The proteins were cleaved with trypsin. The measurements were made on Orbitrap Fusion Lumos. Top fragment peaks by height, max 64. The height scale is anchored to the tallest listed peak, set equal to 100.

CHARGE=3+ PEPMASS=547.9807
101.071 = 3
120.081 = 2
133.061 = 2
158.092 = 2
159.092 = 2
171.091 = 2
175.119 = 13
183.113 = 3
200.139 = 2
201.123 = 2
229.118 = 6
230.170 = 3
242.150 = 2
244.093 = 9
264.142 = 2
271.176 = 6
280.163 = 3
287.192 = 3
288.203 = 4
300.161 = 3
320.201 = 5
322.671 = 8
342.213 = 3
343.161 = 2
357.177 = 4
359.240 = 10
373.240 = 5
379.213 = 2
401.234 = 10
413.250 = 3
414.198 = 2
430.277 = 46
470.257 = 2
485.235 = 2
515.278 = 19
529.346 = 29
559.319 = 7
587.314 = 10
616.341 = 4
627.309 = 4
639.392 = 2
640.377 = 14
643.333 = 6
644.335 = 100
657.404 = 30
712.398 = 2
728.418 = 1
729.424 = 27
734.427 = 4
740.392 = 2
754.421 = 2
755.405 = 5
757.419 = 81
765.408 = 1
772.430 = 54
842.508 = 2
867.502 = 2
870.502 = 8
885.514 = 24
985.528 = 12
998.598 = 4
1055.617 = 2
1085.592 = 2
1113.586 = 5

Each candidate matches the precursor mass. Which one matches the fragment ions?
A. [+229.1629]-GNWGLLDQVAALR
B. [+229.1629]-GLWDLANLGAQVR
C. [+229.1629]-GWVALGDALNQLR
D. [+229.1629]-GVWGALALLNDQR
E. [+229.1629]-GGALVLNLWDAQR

A.

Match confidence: very strong, 99%
Annotated peaks: 101.071 is immonium Q, 158.092 is y1-NH3, 159.092 is immonium W, 175.119 is y1, 201.123 is internal LD-CO, 229.118 is internal LD, 230.170 is intact tag, 242.150 is internal VAA, 244.093 is internal DQ, 271.176 is y2-NH3, 287.192 is b1, 288.203 is y2, 342.213 is y3-NH3, 343.161 is internal DQV, 357.177 is internal LDQ, 359.240 is y3, 373.240 is a2, 401.234 is b2, 413.250 is y4-NH3, 414.198 is internal DQVA, 430.277 is y4, 470.257 is internal LLDQ, 529.346 is y5, 559.319 is a3, 587.314 is b3, 616.341 is a4, 627.309 is b4-NH3, 640.377 is y6-NH3, 644.335 is b4, 657.404 is y6, 729.424 is a5, 740.392 is b5-NH3, 754.421 is y7-H2O, 755.405 is y7-NH3, 757.419 is b5, 772.430 is y7, 842.508 is a6, 867.502 is y8-H2O, 870.502 is b6, 885.514 is y8, 985.528 is b7, 998.598 is y9, 1055.617 is y10, 1085.592 is a8, 1113.586 is b8